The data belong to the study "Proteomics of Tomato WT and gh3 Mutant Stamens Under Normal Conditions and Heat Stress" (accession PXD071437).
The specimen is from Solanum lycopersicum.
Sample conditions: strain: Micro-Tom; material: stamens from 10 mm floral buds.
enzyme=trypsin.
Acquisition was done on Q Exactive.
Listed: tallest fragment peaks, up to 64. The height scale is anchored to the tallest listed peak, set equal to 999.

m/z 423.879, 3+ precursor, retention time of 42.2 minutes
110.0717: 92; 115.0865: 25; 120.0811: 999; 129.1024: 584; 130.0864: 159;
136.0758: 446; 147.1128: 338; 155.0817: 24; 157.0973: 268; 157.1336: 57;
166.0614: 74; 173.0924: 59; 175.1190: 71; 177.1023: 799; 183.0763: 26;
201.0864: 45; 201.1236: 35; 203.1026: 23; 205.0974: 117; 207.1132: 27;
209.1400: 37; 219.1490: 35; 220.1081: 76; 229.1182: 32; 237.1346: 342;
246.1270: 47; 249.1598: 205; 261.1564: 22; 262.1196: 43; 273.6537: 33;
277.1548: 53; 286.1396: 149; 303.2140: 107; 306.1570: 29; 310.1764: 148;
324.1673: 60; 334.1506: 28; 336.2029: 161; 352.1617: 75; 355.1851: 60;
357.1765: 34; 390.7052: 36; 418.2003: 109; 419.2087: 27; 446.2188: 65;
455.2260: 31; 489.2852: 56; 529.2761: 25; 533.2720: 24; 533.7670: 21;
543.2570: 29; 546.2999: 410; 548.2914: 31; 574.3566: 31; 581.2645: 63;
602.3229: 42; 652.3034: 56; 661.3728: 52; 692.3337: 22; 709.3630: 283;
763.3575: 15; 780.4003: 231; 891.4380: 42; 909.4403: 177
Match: GFGVEAYGADRK
Conf.: almost certain, 99%
Calculated mass: 1268.6149 Da
Intensity explained: 73%
Cleavages seen: 8 of 11
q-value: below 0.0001
Measured neutral mass: 1268.615 Da
Order taken from the database: G1-F2, G8-D10
Explained peaks: [(120.08, "imm. F"), (177.10, "a2"), (129.10, "y1-18"), (136.08, "imm. Y"), (546.30, "y5"), (147.11, "y1"), (709.36, "y6"), (157.10, "int. GV"), (780.40, "y7"), (909.44, "y8"), (130.09, "y1-17"), (286.14, "int. GVE"), (205.10, "b2"), (418.20, "p-17^3"), (303.21, "y2"), (446.22, "y8-18^2"), (355.19, "y6^2"), (173.09, "int. EA-28"), (201.09, "int. EA"), (262.12, "b3"), (891.44, "y8-18"), (390.71, "y7^2"), (201.12, "int. VE-28"), (357.18, "int. GVEA"), (273.65, "y5^2"), (229.12, "int. VE"), (455.23, "y8^2"), (543.26, "b6-18"), (183.08, "int. EA-18"), (529.28, "y5-17"), (533.27, "y10^2"), (692.33, "y6-17")]